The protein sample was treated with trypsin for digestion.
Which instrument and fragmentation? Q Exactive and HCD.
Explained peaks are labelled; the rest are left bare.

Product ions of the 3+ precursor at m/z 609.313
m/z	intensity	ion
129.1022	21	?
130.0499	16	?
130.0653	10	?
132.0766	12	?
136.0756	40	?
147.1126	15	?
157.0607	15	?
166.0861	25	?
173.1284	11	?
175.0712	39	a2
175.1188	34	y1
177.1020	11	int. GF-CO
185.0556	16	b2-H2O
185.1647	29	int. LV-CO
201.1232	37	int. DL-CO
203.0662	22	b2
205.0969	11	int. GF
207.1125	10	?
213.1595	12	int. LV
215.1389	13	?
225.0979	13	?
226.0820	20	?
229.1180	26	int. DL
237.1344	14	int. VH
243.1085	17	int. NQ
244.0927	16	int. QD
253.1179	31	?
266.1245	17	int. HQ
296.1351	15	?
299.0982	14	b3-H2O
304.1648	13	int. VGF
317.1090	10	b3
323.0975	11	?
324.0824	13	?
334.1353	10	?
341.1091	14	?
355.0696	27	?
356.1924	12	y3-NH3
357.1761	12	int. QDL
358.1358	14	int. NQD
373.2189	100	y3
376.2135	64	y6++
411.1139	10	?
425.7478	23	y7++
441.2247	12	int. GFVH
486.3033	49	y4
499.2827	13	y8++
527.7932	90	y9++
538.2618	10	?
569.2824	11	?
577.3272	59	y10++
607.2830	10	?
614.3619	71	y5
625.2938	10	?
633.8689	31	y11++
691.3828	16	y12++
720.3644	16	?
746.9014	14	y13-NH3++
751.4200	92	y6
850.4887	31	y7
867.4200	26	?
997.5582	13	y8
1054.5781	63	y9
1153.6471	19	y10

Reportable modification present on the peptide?
The answer is no.

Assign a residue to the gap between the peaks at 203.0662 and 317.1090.
Observed 114.0428, residue mass 114.0429, matched to asparagine (N).

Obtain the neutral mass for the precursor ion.
Applying (m/z − 1.00728) × 3 yields 1824.917 Da.

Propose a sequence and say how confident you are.
DSNQDLVGFVHQIPTR
Chance of being right: 99%